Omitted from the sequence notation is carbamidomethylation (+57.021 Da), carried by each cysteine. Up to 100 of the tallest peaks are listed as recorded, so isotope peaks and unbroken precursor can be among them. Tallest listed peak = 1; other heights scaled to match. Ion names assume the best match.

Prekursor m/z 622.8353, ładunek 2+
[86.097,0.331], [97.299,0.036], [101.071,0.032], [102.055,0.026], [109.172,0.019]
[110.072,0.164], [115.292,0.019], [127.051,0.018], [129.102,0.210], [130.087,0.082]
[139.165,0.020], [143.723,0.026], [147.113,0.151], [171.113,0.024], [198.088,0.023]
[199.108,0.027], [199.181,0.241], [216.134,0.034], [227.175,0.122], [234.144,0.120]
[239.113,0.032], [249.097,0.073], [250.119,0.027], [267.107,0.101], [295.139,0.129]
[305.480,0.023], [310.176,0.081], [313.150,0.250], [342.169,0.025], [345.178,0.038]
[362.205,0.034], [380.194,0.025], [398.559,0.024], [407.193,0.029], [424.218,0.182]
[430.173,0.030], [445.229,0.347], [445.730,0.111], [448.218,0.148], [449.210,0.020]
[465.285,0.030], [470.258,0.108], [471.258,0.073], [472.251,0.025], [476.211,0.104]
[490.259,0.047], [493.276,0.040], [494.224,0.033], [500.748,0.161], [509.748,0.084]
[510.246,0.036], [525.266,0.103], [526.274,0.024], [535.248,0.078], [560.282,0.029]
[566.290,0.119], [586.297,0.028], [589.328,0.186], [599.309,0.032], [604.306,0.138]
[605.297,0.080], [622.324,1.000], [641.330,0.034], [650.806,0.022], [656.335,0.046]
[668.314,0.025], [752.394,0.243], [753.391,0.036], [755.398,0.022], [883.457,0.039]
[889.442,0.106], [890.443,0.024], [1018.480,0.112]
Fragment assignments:
ion	m/z
y1 +K	147.11
y2 +S	234.14
y3 +Q	362.21
y4 +Q	490.26
y5 +V	589.33
y6 +Y	752.39
y7 +H	889.44
y7 2+	445.23
y8 +E	1018.48
y8 2+	509.75
y9 2+ +L	566.29
b2 +IL	227.18
b4 +EH	493.28
b5 +Y	656.34
b6 +V	755.40
b7 +Q	883.46
y1-H2O	129.10
y1-NH3	130.09
y2-H2O	216.13
y3-NH3	345.18
y4-H2O	472.25
y8-H2O 2+	500.75
a2	199.18
internal EH-CO	239.11
internal EH-H2O	249.10
internal EH	267.11
internal LEH	380.19
internal EHY	430.17
imm L/I	86.10
imm Q	101.07
imm E	102.06
imm H	110.07
y7 2+ 13C	445.73
y8 2+ 13C	510.25
y6 13C	753.39
y7 13C	890.44
Ranking: {"ILEHYVQQSK": "99%"}
Calculated mass: 1243.6561 Da
Precursor mass error: -0.0 ppm
Explained intensity: 54%
Cleavages seen: 9 of 9
Protein: Glucose-6-phosphate isomerase (TGGT1_283780, S7W2U8)
Location: 651-660
Measured neutral mass: 1243.656 Da

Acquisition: The sample analysed here came from Toxoplasma gondii GT1. Proteolysis was carried out with trypsin. Instrument of acquisition: Q Exactive Plus.